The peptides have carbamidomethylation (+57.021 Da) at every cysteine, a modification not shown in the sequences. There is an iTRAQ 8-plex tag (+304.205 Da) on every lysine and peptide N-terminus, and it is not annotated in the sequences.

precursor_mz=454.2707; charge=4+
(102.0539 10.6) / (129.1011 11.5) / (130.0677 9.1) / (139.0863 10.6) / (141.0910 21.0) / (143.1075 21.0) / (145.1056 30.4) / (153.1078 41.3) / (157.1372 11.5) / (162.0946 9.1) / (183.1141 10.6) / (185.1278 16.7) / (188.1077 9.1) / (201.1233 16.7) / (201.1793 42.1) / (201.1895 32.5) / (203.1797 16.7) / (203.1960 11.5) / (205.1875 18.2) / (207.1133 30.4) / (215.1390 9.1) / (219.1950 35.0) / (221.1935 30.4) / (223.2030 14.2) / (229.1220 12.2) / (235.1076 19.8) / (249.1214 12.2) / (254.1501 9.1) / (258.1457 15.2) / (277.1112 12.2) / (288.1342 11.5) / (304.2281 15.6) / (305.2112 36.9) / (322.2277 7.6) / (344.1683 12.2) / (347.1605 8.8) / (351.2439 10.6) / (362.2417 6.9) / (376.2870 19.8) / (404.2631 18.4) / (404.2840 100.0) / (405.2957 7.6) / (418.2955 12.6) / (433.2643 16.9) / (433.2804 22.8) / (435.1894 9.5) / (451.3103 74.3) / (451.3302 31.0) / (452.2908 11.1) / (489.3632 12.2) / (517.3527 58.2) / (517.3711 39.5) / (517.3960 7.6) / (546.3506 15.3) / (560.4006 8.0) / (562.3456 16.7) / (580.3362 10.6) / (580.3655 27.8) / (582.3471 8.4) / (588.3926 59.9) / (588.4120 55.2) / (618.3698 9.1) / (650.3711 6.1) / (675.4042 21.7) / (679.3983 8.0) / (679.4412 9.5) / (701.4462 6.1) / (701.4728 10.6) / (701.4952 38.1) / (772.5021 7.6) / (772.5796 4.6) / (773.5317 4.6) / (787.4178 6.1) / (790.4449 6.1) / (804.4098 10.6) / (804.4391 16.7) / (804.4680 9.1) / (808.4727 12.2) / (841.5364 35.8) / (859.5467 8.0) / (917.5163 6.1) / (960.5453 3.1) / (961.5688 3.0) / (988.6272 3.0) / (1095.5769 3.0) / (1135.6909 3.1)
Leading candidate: VLALASFEVEK
Match confidence: 0.99
Molecular formula: C70[13C]14H140N18[15N]2O23
Calculated monoisotopic mass: 1813.0811 Da
Precursor mass error: -15.1 ppm
Intensity explained: 31%
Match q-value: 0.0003
Measured neutral mass: 1813.054 Da
Order not shown by the fragments: A5-S6
What each peak is:
- a1+, 376.2870
- b1+, 404.2840
- int(ASFE), 435.1894
- y1+, 451.3103
- a2+, 489.3632
- b2+, 517.3711
- a3+, 560.4006
- y2-H2O+, 562.3456
- y2+, 580.3655
- b3+, 588.3926
- y3+, 679.4412
- b4+, 701.4952
- y4+, 808.4727
- b6-H2O+, 841.5364
- b6+, 859.5467
- b7-H2O+, 988.6272
- y7-H2O+, 1095.5769
- b8+, 1135.6909

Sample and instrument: The sample derives from Felis catus. Sample conditions: time: 7 days post-infection. Protease used: trypsin. Spectrometer: TripleTOF 5600.